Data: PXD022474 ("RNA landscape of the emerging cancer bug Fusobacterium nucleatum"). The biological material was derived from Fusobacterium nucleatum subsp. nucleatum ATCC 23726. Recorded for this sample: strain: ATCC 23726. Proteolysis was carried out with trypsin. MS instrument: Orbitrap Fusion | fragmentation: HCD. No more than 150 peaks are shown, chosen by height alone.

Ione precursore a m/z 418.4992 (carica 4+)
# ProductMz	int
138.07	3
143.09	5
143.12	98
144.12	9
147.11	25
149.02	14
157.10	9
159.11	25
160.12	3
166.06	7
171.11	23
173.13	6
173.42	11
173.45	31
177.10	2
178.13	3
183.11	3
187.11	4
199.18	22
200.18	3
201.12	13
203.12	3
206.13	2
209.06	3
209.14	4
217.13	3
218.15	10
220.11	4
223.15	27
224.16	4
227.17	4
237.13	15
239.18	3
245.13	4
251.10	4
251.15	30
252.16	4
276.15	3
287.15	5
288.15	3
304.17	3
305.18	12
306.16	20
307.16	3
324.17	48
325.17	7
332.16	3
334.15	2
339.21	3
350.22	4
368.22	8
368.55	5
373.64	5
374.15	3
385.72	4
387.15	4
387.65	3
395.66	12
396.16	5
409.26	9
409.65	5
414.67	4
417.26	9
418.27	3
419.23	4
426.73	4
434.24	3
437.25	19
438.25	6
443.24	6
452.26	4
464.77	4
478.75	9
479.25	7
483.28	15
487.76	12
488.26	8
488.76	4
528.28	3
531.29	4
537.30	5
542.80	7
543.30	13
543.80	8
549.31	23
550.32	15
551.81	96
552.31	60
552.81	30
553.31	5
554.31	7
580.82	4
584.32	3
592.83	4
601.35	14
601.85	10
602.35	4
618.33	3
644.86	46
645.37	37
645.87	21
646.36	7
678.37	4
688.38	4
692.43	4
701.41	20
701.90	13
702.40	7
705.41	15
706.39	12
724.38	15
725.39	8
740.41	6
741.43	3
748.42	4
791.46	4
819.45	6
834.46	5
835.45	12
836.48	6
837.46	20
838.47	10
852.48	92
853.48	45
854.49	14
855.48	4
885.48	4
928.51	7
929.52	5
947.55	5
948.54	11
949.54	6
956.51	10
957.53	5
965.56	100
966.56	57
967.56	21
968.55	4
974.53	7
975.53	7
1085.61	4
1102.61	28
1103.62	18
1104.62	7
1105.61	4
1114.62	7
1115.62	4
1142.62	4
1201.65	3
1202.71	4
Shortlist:
1) VGLISVHLFRPFSAK	very strong
Elemental formula: C80H127N21O18; Calculated mass: 1669.9668 Da; Precursor mass error: +0.5 ppm; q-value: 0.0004; Precursor neutral mass: 1669.968 Da
Fragment assignments: 143.12: internal-GL-CO, 144.12: internal-GL-CO isotope, 147.11: y1, 157.10: b2, 159.11: internal-SV-CO, 160.12: internal-SV-CO isotope, 171.11: internal-GL, 187.11: internal-SV, 199.18: internal-LI-CO, 200.18: internal-LI-CO isotope, 201.12: y2-NH3, 217.13: internal-PF-CO, 218.15: y2, 223.15: internal-HL-CO, 224.16: internal-HL-CO isotope, 227.17: internal-LI, 237.13: internal-VH, 245.13: internal-PF, 251.15: internal-HL, 252.16: internal-HL isotope, 304.17: internal-FR, 305.18: y3, 306.16: internal-SVH-H2O, 324.17: internal-SVH, 325.17: internal-SVH isotope, 350.22: internal-VHL, 368.22: y9^3+, 368.55: y9^3+ isotope, 417.26: internal-LFR, 434.24: y4-H2O, 437.25: internal-ISVH, 438.25: internal-ISVH isotope, 483.28: y8^2+, 531.29: y5-H2O, 542.80: y9-H2O^2+, 543.30: y9-NH3^2+, 543.80: y9-NH3^2+ isotope, 549.31: y5, 551.81: y9^2+, 552.31: y9^2+ isotope, 552.81: y9^2+ 2nd isotope, 553.31: y9^2+ 3rd isotope, 592.83: y10-NH3^2+, 601.35: y10^2+, 601.85: y10^2+ isotope, 602.35: y10^2+ 2nd isotope, 644.86: y11^2+, 645.37: y11^2+ isotope, 645.87: y11^2+ 2nd isotope, 688.38: y6-NH3, 701.41: y12^2+, 701.90: y12^2+ isotope, 705.41: y6, 834.46: y7-H2O, 835.45: y7-NH3, 852.48: y7, 853.48: y7 isotope, 854.49: y7 2nd isotope, 947.55: y8-H2O, 948.54: y8-NH3, 949.54: y8-NH3 isotope, 965.56: y8, 966.56: y8 isotope, 967.56: y8 2nd isotope, 1102.61: y9, 1103.62: y9 isotope, 1104.62: y9 2nd isotope, 1202.71: b11-NH3